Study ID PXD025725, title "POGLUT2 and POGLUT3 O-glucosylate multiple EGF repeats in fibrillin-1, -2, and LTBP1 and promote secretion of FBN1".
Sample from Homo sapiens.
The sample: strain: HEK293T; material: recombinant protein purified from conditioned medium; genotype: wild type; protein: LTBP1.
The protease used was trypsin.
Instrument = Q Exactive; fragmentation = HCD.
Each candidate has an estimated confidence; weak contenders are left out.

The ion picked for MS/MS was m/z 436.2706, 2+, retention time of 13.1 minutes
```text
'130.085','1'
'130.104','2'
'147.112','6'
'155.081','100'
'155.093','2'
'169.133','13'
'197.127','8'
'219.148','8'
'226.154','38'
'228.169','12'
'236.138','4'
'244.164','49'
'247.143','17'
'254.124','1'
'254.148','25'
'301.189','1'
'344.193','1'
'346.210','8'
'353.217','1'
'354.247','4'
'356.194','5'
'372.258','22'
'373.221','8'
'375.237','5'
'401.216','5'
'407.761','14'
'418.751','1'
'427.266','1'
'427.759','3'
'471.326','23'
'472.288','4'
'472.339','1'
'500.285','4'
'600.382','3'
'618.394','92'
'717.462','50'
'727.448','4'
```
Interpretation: GPVFVKPK
P(correct): 0.99
Modified residues: none
Molecular formula: C43H70N10O9
Theoretical neutral mass: 870.5327 Da
Precursor mass error: -7.0 ppm
Source protein: Latent-transforming growth factor beta-binding protein 1 (LTBP1, Q14766)
Residues: 753-760
Species: Homo sapiens
Residues the ladder does not order: none
Peak identities:
```text
'130.085','1' y1-NH3
'130.104','2' ?
'147.112','6' y1
'155.081','100' b2
'155.093','2' ?
'169.133','13' internal PV-CO
'197.127','8' internal PV
'219.148','8' internal VF-CO
'226.154','38' a3
'228.169','12' internal VK
'236.138','4' b3-H2O
'244.164','49' y2
'247.143','17' internal VF
'254.124','1' ?
'254.148','25' b3
'301.189','1' y5-NH3^2
'344.193','1' internal PVF
'346.210','8' internal VFV
'353.217','1' ?
'354.247','4' y3-H2O
'356.194','5' ?
'372.258','22' y3
'373.221','8' a4
'375.237','5' internal FVK
'401.216','5' b4
'407.761','14' y7^2
'418.751','1' ?
'427.266','1' precursor-H2O^2
'427.759','3' precursor-NH3^2
'471.326','23' y4
'472.288','4' a5
'472.339','1' ?
'500.285','4' b5
'600.382','3' ?
'618.394','92' y5
'717.462','50' y6
'727.448','4' ?
```